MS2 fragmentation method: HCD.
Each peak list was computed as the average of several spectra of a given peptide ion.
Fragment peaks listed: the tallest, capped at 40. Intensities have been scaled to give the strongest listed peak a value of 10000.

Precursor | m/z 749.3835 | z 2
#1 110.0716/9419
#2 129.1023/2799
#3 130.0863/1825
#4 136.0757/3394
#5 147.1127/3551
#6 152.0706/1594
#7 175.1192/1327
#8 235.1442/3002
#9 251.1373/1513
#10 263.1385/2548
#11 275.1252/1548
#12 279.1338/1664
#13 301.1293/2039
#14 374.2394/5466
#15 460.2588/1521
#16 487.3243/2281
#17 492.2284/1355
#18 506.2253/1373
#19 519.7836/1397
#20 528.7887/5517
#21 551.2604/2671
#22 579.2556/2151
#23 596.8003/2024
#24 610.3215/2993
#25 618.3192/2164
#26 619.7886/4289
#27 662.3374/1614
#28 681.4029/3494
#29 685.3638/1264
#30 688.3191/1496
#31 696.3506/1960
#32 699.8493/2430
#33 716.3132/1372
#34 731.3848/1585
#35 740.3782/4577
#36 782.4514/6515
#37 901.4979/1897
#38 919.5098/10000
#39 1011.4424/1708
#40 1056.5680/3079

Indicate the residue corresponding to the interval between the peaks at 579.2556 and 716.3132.
Here the gap is 137.0576, a match for histidine (H) with its residue mass of 137.0589.

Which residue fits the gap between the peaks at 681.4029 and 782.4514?
Taking the difference yields 101.0485, in agreement with threonine (T), residue mass 101.0477.

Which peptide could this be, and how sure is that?
VY[Oxidation]YHHTGHIGGIK [firm]

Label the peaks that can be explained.
919.5098 = y9, 110.0716 = imm(H), 782.4514 = y8, 528.7887 = y10^2, 374.2394 = y4, 740.3782 = prec-18^2, 619.7886 = b11^2, 147.1127 = y1, 681.4029 = y7, 136.0757 = imm(Y), 1056.5680 = y10, 610.3215 = y11^2, 129.1023 = y1-18, 551.2604 = a4, 699.8493 = y12^2, 487.3243 = y5, 579.2556 = b4, 301.1293 = YH internal, 901.4979 = y9-18, 130.0863 = y1-17, 1011.4424 = b8, 279.1338 = b2, 275.1252 = HH internal, 460.2588 = y9^2, 251.1373 = a2, 688.3191 = a5, 519.7836 = y10-18^2, 506.2253 = b8^2, 716.3132 = b5

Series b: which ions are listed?
b2, b4, b5, b8 and b11.

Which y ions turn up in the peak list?
y1, y4, y5, y7, y8, y9, y10, y11 and y12.

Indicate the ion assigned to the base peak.
At m/z 919.5098: y9, corresponding to the last 9 residues (HTGHIGGIK), charge 1+.

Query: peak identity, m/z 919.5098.
That's y9 at m/z 919.5098, in other words the last 9 residues (HTGHIGGIK), charge 1+.